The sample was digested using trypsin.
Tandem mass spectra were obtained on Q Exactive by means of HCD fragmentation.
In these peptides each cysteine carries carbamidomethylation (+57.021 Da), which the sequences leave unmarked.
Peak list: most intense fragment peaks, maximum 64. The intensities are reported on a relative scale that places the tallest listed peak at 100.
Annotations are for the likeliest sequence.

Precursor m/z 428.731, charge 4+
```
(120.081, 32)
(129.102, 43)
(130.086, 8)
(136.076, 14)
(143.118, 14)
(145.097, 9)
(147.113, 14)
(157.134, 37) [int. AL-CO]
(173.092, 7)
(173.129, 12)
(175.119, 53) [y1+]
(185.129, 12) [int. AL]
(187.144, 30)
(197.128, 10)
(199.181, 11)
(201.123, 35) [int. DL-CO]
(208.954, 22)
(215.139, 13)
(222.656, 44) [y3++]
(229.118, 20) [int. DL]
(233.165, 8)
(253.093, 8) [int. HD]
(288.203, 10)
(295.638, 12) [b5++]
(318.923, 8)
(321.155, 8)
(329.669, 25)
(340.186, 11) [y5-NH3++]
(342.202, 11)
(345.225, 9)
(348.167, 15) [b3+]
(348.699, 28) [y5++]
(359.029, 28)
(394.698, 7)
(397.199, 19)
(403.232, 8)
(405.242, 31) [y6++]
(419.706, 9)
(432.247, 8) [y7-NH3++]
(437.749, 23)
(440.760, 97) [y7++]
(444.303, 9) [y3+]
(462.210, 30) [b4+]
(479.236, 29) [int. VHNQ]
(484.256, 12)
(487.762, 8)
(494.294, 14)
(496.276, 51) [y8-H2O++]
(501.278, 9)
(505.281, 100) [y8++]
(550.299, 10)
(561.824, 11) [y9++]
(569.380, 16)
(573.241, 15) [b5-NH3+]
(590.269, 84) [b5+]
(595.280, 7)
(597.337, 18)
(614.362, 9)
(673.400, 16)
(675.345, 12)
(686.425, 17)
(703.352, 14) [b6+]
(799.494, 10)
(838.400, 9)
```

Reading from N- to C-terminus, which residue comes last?
Residue: arginine (R).

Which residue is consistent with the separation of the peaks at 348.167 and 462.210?
Spacing 114.043 -> asparagine (N), residue mass 114.043.

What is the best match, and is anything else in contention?
(pyro)-QVHNQLEALHDLRR (confident)